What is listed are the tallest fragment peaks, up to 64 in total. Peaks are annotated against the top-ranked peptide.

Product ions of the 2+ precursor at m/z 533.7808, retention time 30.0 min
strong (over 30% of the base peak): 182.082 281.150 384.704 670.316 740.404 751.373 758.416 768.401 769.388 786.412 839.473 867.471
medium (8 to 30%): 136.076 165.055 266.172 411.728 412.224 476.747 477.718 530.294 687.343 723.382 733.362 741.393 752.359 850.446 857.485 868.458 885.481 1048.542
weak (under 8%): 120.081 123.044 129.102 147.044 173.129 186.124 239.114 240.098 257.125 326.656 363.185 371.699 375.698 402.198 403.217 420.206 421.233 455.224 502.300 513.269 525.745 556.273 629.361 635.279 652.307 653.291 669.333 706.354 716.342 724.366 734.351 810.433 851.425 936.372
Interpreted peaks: 182.082 y1; 281.150 y2; 810.433 y7; 257.125 b2; 687.343 b6; 786.412 b7; 885.481 b8; 239.114 b2-H2O; 240.098 b2-NH3; 455.224 b4-NH3; 556.273 b5-NH3; 669.333 b6-H2O; 670.316 b6-NH3; 768.401 b7-H2O; 769.388 b7-NH3; 384.704 b7-H2O(2+); 867.471 b8-H2O; 868.458 b8-NH3; 758.416 a7; 857.485 a8; 402.198 internal STNV; 136.076 Y immonium
Top hit: QQKSTNVVY
Match confidence: 99%
Formula: C46H75N13O16
Monoisotopic mass: 1065.5455 Da
Backbone bonds with an ion: 4 of 8
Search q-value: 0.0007
Taxon: Homo sapiens
Precursor neutral mass: 1065.547 Da
Residues whose order the peaks leave open: K3-N6

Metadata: Sample species: Homo sapiens. Experimental condition: material: primary tumor tissue (colon); clinical group: colorectal adenocarcinoma; extract: HLA class I peptides (W6/32 immunoprecipitation). These peptides were analyzed without prior protease digestion. The instrument was Orbitrap Ascend.